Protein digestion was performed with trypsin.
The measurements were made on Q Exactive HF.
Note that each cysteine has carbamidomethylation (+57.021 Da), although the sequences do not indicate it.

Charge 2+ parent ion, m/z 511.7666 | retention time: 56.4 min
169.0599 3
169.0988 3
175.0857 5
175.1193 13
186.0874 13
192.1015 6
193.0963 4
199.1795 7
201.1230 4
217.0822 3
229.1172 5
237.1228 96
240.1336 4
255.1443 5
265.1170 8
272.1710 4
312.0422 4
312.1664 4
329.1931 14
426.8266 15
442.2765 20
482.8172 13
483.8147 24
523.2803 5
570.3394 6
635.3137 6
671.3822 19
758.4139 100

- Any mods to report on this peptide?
  Modifications to report: none.

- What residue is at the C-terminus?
  R, arginine.

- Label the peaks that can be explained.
  175.12 [y1] | 272.17 [y2] | 329.19 [y3] | 442.28 [y4] | 570.34 [y5] | 671.38 [y6] | 758.41 [y7] | 265.12 [b2] | 255.14 [y2-NH3] | 312.17 [y3-NH3] | 237.12 [a2]

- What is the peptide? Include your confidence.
  TYSTQLGPR
Match confidence: 0.99
Next best: n/a